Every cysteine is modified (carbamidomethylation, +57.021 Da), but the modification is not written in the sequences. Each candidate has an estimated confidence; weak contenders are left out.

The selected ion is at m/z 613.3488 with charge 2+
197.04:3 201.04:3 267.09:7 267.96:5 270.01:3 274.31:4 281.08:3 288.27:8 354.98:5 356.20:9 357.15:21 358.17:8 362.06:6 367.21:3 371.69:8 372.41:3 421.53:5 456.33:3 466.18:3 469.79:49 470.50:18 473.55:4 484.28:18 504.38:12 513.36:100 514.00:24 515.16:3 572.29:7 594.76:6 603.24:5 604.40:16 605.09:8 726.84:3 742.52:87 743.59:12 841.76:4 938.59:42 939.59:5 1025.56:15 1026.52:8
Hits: {"SISPVPTAAQVR": "99%"}
Modified residues: none
Theoretical neutral mass: 1224.6826 Da
Matched intensity: 75%
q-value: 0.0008
Observed mass: 1224.683 Da
Order taken from the database: S1-I2, P6-Q10, V11-R12
Assignments:
| m/z | ion |
|---|---|
| 201.04 | b_2 |
| 274.31 | y_2 |
| 288.27 | b_3 |
| 357.15 | a_4 |
| 367.21 | b_4-H2O |
| 371.69 | y_7(2+) |
| 421.53 | y_8(2+) |
| 466.18 | b_5-H2O |
| 469.79 | y_9(2+) |
| 484.28 | b_5 |
| 504.38 | y_10-H2O(2+) |
| 513.36 | y_10(2+) |
| 604.40 | p-H2O(2+) |
| 742.52 | y_7 |
| 743.59 | y_7 iso1 |
| 938.59 | y_9 |
| 939.59 | y_9 iso1 |
| 1025.56 | y_10 |
| 1026.52 | y_10 iso1 |

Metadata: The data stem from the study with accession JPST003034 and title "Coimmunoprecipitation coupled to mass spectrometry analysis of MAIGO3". Sample source (organism): Arabidopsis thaliana. Protein cleavage by trypsin. Data acquired on LTQ Orbitrap. Fragment m/z values are accurate only to about 0.5.